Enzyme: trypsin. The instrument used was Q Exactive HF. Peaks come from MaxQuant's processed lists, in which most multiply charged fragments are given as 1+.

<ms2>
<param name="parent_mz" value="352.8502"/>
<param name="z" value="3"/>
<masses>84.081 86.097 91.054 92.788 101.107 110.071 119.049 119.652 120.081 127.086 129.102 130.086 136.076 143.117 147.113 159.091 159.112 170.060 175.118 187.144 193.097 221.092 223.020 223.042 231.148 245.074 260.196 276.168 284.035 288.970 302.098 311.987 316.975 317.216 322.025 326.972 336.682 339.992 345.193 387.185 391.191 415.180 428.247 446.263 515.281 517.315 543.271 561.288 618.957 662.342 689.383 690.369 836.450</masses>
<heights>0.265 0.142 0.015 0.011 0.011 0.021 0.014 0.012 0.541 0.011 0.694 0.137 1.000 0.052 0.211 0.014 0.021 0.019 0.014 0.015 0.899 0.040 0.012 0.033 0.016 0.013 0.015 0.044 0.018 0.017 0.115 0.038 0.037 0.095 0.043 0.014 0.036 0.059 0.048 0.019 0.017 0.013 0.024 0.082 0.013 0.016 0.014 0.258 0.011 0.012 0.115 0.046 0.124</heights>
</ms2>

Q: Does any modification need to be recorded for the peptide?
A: No reportable modification.

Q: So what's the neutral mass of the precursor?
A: The value is 1055.529 Da, the product of (m/z − 1.00728) and 3.

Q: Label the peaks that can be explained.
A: 147.113 (y1); 260.196 (y2); 317.216 (y3); 159.112 (y3 2+); 446.263 (y4); 561.288 (y5); 689.383 (y6); 345.193 (y6 2+); 836.450 (y7); 221.092 (b2); 129.102 (y1-H2O); 130.086 (y1-NH3); 428.247 (y4-H2O); 543.271 (y5-H2O); 336.682 (y6-NH3 2+); 193.097 (a2); 276.168 (FK internal); 302.098 (DEG internal); 415.180 (DEGI internal); 84.081 (K-NH3 immonium); 86.097 (L/I immonium); 101.107 (K immonium); 120.081 (F immonium); 136.076 (Y immonium)

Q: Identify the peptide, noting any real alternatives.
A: GYFKDEGIK (99%)

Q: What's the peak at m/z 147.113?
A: m/z 147.113 corresponds to y1, i.e. the last residue (K), charge 1+.